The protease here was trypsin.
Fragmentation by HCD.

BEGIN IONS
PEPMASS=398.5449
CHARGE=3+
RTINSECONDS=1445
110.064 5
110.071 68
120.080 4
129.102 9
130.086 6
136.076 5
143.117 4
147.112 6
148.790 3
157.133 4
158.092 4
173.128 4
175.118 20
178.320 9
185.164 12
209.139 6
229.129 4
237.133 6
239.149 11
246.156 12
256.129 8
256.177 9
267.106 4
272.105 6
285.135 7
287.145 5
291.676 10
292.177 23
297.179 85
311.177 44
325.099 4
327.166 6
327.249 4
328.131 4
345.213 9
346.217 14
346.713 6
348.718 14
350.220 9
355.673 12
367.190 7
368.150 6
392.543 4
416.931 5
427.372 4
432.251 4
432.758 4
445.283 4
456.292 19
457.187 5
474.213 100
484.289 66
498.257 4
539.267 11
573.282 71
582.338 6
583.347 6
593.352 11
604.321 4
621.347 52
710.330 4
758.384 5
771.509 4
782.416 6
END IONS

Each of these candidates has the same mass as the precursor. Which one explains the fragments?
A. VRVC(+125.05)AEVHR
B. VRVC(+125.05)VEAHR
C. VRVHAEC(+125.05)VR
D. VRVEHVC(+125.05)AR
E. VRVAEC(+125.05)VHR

D (VRVEHVC(+125.05)AR). Totals of matched b and y ions: 2 for A, 2 for B, 2 for C, 10 for D and 2 for E.

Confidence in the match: very strong
Marked peaks:
175.118: y1
246.156: y2
474.213: y3
573.282: y4
287.145: y4²⁺
355.673: y5²⁺
256.177: b2
484.289: b4
621.347: b5
311.177: b5²⁺
158.092: y1-NH3
229.129: y2-NH3
457.187: y3-NH3
539.267: y8-NH3²⁺
239.149: b2-NH3
120.080: b2-NH3²⁺
604.321: b5-NH3
327.249: a3
456.292: a4
593.352: a5
392.543: parent-H2O³⁺
209.139: int. HV-CO
237.133: int. HV
267.106: int. EH
328.131: int. VC(+125.05)
110.071: imm H